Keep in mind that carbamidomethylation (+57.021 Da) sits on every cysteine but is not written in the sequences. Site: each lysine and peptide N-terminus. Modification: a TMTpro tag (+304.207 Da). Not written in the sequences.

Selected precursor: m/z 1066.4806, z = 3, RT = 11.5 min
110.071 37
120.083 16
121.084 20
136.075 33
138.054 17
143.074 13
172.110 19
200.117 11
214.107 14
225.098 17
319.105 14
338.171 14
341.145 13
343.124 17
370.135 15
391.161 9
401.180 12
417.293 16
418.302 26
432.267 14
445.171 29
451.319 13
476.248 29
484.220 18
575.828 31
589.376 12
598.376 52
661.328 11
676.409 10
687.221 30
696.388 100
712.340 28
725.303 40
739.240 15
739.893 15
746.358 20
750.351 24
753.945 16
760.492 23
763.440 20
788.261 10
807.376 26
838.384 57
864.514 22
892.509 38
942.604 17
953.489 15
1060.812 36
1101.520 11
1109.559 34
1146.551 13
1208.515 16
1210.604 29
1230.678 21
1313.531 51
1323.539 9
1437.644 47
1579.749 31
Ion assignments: y5 = 725.303, y6 +L = 838.384, b1 +I = 418.302, b3 +YD = 696.388, b5 +PV = 892.509, b7 +CG = 1109.559, b8 +T = 1210.604, y3-17 = 401.180, y9-18 = 1208.515, y10-17 = 1323.539, b12-18 = 1579.749, a5 = 864.514, precursor-17^3 = 1060.812, int CGT = 319.105, int PNE = 341.145, int FEN = 391.161, Imm-F = 120.083, Imm-Y = 136.075
Suggested sequence: IYDPVCGTDGNTYPNECVLCFENR
Est. probability: 0.90
Matched intensity: 39%
Cleavages seen: 7 of 23
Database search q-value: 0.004
Order taken from the database: Y2-D3, P4-V5, C6-G7, D9-V18, C20-R24

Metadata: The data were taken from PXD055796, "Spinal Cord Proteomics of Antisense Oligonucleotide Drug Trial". This sample is of Homo sapiens origin. Experimental condition: run type: fraction series; material: spinal cord tissue; extract: high-pH reversed-phase peptide fraction; fraction: 62. The digest was prepared with trypsin. Fragment spectra were generated by HCD and measured on Orbitrap Astral.